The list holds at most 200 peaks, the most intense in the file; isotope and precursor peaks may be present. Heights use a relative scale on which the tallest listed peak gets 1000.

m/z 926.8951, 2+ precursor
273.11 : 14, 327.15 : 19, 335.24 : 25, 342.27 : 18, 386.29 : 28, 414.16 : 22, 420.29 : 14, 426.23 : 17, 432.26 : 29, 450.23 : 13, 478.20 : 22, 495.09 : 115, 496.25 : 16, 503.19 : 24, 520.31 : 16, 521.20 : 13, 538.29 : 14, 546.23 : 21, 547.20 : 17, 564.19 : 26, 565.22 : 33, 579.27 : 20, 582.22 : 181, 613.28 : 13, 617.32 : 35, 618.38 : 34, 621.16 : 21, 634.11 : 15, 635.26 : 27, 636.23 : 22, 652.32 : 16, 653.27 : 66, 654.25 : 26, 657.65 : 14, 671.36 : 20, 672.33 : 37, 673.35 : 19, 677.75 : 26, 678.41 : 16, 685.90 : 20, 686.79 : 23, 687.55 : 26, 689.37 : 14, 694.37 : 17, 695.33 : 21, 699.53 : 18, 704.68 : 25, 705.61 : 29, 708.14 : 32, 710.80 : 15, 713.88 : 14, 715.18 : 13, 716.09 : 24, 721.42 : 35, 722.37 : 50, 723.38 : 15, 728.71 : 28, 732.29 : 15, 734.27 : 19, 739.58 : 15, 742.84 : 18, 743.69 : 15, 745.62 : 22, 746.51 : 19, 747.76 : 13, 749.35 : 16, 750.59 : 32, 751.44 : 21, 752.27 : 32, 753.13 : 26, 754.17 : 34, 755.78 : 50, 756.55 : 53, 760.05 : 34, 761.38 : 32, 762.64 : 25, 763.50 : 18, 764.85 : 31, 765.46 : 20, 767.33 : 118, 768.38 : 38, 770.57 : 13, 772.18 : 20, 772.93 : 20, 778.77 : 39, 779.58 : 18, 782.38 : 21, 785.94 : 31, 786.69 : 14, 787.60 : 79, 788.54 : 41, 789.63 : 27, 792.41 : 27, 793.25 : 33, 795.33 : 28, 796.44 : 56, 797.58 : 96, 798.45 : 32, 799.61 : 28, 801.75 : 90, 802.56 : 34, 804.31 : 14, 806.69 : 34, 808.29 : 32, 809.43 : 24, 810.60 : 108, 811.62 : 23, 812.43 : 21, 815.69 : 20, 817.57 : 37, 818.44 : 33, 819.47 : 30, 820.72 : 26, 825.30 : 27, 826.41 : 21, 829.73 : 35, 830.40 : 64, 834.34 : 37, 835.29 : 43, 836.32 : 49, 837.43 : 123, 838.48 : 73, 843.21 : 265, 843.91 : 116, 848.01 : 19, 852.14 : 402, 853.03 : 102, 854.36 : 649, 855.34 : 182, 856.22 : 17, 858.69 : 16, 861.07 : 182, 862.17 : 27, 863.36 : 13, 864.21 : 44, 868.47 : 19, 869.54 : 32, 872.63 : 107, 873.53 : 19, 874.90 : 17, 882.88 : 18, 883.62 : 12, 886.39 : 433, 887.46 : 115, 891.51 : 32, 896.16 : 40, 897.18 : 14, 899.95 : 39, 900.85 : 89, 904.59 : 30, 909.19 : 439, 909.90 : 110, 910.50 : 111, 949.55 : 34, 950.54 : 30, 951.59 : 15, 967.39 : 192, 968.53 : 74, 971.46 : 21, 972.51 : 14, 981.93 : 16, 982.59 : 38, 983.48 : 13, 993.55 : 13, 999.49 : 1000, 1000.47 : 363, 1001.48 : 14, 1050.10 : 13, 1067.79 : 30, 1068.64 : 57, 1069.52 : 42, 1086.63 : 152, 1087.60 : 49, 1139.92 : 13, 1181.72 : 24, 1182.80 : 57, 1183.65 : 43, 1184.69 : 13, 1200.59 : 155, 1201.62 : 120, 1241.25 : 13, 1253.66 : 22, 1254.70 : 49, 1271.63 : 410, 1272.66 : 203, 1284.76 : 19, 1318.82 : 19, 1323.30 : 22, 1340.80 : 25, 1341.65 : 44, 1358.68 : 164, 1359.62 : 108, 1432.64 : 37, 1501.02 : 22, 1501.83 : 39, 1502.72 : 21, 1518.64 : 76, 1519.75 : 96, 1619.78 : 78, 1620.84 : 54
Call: YDAANHDVISNASC[Carbamidomethyl]TTN, 99%
Modifications: carbamidomethylation on C14; Formula: C74H113N23O31S; Calculated monoisotopic mass: 1851.7694 Da; Error: +3.4 ppm; Intensity explained: 54%; Bonds covered: 11 of 16; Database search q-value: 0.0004; Protein's organism: Bacillus subtilis; Precursor neutral mass: 1851.776 Da
Assigned peaks: y3 (335.24); y4-NH3 (478.20); y4 (495.09); y4 M+1 (496.25); y5-H2O (564.19); y5-NH3 (565.22); y5 (582.22); y6-H2O (635.26); y6 (653.27); b6 (672.33); b6 M+1 (673.35); y7 (767.33); y7 M+1 (768.38); b15++ (810.60); y8-H2O (836.32); y8-NH3 (837.43); y8-NH3 M+1 (838.48); b16-H2O++ (852.14); y8 (854.36); y8 M+1 (855.34); b16++ (861.07); b8 (886.39); b8 M+1 (887.46); y9 (967.39); y9 M+1 (968.53); b9 (999.49); b9 M+1 (1000.47); b10 (1086.63); b10 M+1 (1087.60); b11 (1200.59); b11 M+1 (1201.62); b12-H2O (1253.66); b12 (1271.63); b12 M+1 (1272.66); b13-NH3 (1341.65); b13 (1358.68); b13 M+1 (1359.62); y13 (1432.64); b14 (1518.64); b15 (1619.78); b15 M+1 (1620.84)

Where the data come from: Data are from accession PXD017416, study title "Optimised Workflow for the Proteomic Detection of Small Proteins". The biological source of the sample is Bacillus subtilis subsp. subtilis str. 168. Experimental condition: strain: 168 trp+; material: cells (intracellular proteins); extract: Lys-C digest; method: LTQ Orbitrap Elite, CID. Fragmentation type: CID. Fragments were measured at unit resolution, so match them within 0.5 m/z.